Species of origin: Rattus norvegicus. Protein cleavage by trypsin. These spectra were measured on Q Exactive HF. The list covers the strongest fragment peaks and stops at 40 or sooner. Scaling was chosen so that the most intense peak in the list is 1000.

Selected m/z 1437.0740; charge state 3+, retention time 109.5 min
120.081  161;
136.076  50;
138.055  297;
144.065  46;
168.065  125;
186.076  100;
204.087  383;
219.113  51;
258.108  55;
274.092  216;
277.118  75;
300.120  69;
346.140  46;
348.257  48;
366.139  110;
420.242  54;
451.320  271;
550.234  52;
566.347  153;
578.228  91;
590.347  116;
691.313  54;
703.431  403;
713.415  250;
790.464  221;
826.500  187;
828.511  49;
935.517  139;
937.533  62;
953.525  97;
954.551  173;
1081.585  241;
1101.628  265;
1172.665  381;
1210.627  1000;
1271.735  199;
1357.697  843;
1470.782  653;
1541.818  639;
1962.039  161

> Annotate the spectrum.
Imm-F (120.081), Imm-Y (136.076), internal-AF (219.113), internal-QE (258.108), internal-EF (277.118), internal-PDS (300.120), b1 (420.242), y1 (451.320), y2 (566.347), internal-PDSMF (578.228), b3 (590.347), internal-PDSMFI (691.313), b4 (703.431), y3 (713.415), b5 (790.464), y4 (826.500), b6-18 (935.517), y5-17 (937.533), b6 (953.525), y5 (954.551), b7 (1081.585), y6 (1101.628), y7 (1172.665), b8 (1210.627), y8 (1271.735), b9 (1357.697), b10 (1470.782), b11 (1541.818), y14 (1962.039)

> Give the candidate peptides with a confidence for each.
1. [TMTpro]-DGLISYQEFLAFESVLC[Carbamidomethyl]APDSMFIVAFQLFDK[TMTpro] (0.99)

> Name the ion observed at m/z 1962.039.
The m/z 1962.039 peak is y14, meaning the last 14 residues (PDSMFIVAFQLFDK), charge 1+.

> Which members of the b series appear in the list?
b1, b3, b4, b5, b6, b7, b8, b9, b10 and b11.